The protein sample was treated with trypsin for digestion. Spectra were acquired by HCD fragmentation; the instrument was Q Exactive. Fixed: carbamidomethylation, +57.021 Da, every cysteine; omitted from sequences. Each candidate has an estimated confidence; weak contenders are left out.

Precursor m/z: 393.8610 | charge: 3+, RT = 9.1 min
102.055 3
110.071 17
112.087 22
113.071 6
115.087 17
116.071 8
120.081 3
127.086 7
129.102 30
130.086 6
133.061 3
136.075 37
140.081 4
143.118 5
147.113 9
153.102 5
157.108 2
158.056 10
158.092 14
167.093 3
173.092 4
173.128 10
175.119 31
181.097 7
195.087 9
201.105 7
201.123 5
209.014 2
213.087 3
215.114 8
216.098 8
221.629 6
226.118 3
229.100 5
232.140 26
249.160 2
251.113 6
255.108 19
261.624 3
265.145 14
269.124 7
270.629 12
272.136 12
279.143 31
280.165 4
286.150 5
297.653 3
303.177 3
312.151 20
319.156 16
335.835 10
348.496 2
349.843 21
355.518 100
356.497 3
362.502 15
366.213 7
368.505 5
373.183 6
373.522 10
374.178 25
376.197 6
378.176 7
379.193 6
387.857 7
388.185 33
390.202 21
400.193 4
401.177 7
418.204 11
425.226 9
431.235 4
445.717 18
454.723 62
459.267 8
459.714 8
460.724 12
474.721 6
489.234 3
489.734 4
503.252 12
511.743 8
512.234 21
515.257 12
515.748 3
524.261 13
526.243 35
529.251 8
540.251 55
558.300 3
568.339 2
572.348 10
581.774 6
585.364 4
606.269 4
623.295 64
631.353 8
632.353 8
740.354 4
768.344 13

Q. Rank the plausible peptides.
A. DRERPMYGR
Probability: 98%

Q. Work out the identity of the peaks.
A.
mz,ion
102.06,immonium E
112.09,immonium R-17
136.08,immonium Y
157.11,y1-18
158.09,y1-17
175.12,y1
201.11,int PM-28
215.11,y2-17
229.10,int PM
232.14,y2
255.11,b2-17
270.63,b4-17(2+)
272.14,b2
279.14,b4(2+)
286.15,int RE
312.15,y5(2+)
319.16,b5-17(2+)
355.52,y8(3+)
373.18,a3
378.18,y3-17
387.86,prec-18(3+)
388.19,prec-17(3+)
390.20,y6(2+)
401.18,b3
445.72,y7-18(2+)
454.72,y7(2+)
474.72,b7(2+)
524.26,y8-17(2+)
526.24,y4
540.25,b4-17
606.27,y5-17
623.30,y5
768.34,b6-17